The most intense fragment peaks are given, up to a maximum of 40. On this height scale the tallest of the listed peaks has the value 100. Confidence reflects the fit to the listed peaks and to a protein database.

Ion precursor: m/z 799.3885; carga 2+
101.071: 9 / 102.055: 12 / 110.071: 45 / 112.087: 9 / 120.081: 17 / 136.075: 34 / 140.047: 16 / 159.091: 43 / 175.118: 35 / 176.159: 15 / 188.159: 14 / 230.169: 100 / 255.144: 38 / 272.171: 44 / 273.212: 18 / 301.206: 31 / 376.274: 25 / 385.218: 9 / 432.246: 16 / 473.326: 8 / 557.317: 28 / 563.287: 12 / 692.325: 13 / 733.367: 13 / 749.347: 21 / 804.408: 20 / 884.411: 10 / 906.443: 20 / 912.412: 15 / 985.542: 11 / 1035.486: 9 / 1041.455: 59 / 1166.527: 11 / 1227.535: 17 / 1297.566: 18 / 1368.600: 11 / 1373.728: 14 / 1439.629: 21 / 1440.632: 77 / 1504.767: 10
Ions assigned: {"y1 +R": 175.118, "y2 +P": 272.171, "y4 +WV": 557.317, "y7 +GYE": 906.443, "y8 +E": 1035.486, "y9 +M": 1166.527, "y10 +M": 1297.566, "b1 +(tmt)-A": 301.206, "b2 +M": 432.246, "b3 +M": 563.287, "b4 +E": 692.325, "b5 +G": 749.347, "b6 +Y": 912.412, "b7 +E": 1041.455, "b8 +W": 1227.535, "y2-NH3": 255.144, "a1": 273.212, "immonium E": 102.055, "immonium R-NH3": 112.087, "immonium Y": 136.075, "immonium W": 159.091, "whole tag": 230.169}
Sequence: (tmt)-AMMEGYEWVPR - 99%
Modifications: a TMT 6/10/11-plex tag on the N-terminus
Elemental formula: C69[13C]4H109N16[15N]O19S2
Calculated mass: 1596.7632 Da
Precursor mass error: -0.4 ppm
Share of listed intensity explained: 63%
Backbone bonds with an ion: 10 of 10
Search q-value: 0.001
Precursor neutral mass: 1596.762 Da
Peptide ends: one end was not made by the enzyme
Stretches of unproven order: none

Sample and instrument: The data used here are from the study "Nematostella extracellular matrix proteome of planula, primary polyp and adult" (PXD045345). Sampled organism(s): Nematostella vectensis. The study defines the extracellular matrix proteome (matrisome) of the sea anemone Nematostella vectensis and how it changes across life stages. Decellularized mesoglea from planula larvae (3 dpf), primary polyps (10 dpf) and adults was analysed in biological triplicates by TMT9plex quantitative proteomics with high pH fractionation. Experimental condition: material: decellularized mesoglea (extracellular matrix). Proteins were subjected to digestion with trypsin. Acquisition instrument: Q Exactive.